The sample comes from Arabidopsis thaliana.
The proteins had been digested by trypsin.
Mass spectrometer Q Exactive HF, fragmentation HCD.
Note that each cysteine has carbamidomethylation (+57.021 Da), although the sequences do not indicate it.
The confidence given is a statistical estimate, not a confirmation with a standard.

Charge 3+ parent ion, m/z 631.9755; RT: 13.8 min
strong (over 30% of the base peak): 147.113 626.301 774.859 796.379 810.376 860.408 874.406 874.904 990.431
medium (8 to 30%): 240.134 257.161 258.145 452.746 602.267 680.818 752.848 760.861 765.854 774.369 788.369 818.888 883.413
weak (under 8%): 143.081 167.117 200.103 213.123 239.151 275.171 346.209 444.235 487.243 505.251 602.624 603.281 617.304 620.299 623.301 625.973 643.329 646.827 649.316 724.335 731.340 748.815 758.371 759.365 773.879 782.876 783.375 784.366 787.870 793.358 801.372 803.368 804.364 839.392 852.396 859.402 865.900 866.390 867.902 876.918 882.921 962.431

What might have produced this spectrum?
AAGMRDTTGEVRDSTAQK, probability 99%

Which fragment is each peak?
874.904 [b17 2+ M+1], 810.376 [b16 2+], 874.406 [b17 2+], 626.301 [parent-NH3 3+], 147.113 [y1], 774.859 [b15 2+], 990.431 [b10], 452.746 [y8 2+], 258.145 [y2-NH3], 680.818 [b13 2+], 765.854 [b15-H2O 2+], 257.161 [y2-H2O], 602.267 [b6], 801.372 [b16-H2O 2+], 444.235 [y8-NH3 2+], 724.335 [b14 2+], 275.171 [y2], 200.103 [b3], 625.973 [parent-H2O 3+], 867.902 [y16-NH3 2+], 143.081 [b2], 962.431 [a10], 623.301 [b12 2+], 865.900 [b17-NH3 2+], 773.879 [y14-NH3 2+], 839.392 [y15-NH3 2+], 646.827 [y12 2+], 804.364 [b8], 649.316 [y6], 346.209 [y3], 487.243 [b5]

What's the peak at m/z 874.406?
What appears at m/z 874.406 is b17 2+, namely the first 17 residues (AAGMRDTTGEVRDSTAQ), charge 2+.

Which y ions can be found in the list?
y1, y2, y3, y6, y8 and y12.

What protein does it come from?
Late embryogenesis abundant protein At3g53040 (At3g53040, Q9LF88), residues 91 to 108; it is shared, with other genes numbering 1.